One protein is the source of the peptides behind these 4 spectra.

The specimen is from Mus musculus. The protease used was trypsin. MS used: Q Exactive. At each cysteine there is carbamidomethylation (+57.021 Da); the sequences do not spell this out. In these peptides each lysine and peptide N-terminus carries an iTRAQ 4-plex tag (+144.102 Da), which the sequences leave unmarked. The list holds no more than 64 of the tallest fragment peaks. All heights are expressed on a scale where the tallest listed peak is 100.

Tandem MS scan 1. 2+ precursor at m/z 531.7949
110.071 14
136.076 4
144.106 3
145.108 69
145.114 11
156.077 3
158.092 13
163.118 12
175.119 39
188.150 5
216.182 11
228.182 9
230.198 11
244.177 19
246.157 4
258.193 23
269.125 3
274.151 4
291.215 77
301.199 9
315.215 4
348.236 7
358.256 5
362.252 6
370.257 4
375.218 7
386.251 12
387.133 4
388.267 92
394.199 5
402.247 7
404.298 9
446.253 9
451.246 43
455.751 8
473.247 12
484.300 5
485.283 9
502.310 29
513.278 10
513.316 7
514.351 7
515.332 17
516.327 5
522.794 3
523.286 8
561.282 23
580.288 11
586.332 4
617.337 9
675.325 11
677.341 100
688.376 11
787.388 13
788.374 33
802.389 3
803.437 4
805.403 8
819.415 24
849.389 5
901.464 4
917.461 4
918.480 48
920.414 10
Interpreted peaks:
y2: 388.27
y1: 291.22
cleaved tag: 145.11
y3: 502.31
y6: 819.42
b4: 561.28
b1: 244.18
a1: 216.18
b5: 675.33
y5: 688.38
y3-17: 485.28
b3: 446.25
y4: 617.34
precursor-17^2: 523.29
b2: 375.22
y3-18: 484.30
y2-18: 370.26
precursor-18^2: 522.79
y6-17: 802.39
Possible peptides: {"VMADNPK": "99%"}

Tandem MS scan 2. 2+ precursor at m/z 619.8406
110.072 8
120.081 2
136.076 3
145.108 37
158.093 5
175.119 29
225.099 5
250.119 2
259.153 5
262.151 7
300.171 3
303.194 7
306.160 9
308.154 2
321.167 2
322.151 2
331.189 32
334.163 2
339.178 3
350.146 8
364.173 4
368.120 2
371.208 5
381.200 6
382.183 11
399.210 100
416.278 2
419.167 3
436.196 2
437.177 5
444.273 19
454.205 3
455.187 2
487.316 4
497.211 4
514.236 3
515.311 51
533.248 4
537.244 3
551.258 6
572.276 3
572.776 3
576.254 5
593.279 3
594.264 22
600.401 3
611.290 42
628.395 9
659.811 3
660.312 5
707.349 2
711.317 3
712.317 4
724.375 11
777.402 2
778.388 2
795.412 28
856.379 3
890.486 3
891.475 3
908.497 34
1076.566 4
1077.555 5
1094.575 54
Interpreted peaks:
y3: 399.21
b3: 515.31
y5: 611.29
cleaved tag: 145.11
y8: 908.50
b1: 331.19
y1: 175.12
y7: 795.41
y5-17: 594.26
b2: 444.27
y6: 724.38
y3-17: 382.18
b4: 628.40
imm(H): 110.07
internal PDH: 350.15
a1: 303.19
y2: 262.15
y3-18: 381.20
y1-17: 158.09
internal PDHS: 437.18
internal HS: 225.10
a3: 487.32
y4-17: 497.21
y5-18: 593.28
a4: 600.40
y8-18: 890.49
y8-17: 891.48
y4: 514.24
y7-17: 778.39
a2: 416.28
y6-17: 707.35
y7-18: 777.40
Possible peptides: {"WLAIPDHSR": "99%"}

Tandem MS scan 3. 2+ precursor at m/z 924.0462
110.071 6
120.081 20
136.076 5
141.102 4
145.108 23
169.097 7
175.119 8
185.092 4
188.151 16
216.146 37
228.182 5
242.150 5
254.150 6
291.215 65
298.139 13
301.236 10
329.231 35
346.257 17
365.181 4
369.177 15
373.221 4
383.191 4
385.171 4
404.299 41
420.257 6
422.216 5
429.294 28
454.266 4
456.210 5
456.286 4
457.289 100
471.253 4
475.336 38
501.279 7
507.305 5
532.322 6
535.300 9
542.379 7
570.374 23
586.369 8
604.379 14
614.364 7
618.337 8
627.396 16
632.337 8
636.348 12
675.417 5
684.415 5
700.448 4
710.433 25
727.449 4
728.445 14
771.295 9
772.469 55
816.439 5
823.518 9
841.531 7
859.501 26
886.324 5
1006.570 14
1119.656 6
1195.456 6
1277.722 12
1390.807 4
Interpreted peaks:
b3: 457.29
y1: 291.22
y6: 772.47
y2: 404.30
y3: 475.34
b1: 216.15
b2: 329.23
a3: 429.29
y7: 859.50
b6-18: 710.43
cleaved tag: 145.11
b4: 570.37
imm(F): 120.08
a1: 188.15
b5: 627.40
internal PAEA: 369.18
b6: 728.45
y8: 1006.57
y4: 604.38
internal PAE: 298.14
y11: 1277.72
a2: 301.24
b7-18: 823.52
y4-18: 586.37
b7: 841.53
a4: 542.38
internal PA: 169.10
y9: 1119.66
internal LQ: 242.15
y5: 675.42
internal SPAE: 385.17
y12: 1390.81
internal SP: 185.09
internal PA-28: 141.10
a6: 700.45
Possible peptides: {"ALQLGTLFSPAEALK": "99%"}

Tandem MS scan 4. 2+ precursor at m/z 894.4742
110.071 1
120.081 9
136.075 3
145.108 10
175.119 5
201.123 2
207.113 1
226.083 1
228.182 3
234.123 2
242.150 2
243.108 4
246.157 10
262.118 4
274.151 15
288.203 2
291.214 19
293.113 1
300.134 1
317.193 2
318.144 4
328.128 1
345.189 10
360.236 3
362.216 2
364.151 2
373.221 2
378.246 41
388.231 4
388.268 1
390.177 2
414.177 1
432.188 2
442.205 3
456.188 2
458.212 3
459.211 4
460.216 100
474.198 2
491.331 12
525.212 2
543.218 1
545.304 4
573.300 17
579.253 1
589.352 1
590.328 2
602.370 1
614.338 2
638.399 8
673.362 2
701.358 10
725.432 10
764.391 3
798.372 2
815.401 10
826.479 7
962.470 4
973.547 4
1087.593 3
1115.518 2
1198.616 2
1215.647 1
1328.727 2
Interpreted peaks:
b3: 460.22
y2: 378.25
y1: 291.21
b4: 573.30
b1: 274.15
y3: 491.33
b2: 345.19
y5: 725.43
b5: 701.36
cleaved tag: 145.11
b6: 815.40
a1: 246.16
imm(F): 120.08
y4: 638.40
y6: 826.48
a4: 545.30
y7: 973.55
b7: 962.47
internal QN: 243.11
internal NF: 262.12
y8: 1087.59
y2-18: 360.24
b3-18: 442.21
internal IS: 201.12
internal NF-28: 234.12
a5: 673.36
b6-17: 798.37
internal IQ: 242.15
y10: 1328.73
y9-17: 1198.62
a2: 317.19
internal QNF: 390.18
y9: 1215.65
Possible peptides: {"EADIQNFTSFISK": "99%"}

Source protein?
Enoyl-CoA delta isomerase 1, mitochondrial (Eci1, P42125).

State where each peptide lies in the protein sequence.
VMADNPK (152-158), ALQLGTLFSPAEALK (192-206), WLAIPDHSR (230-238), EADIQNFTSFISK (258-270).

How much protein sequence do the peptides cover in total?
44 out of 289 residues (15%).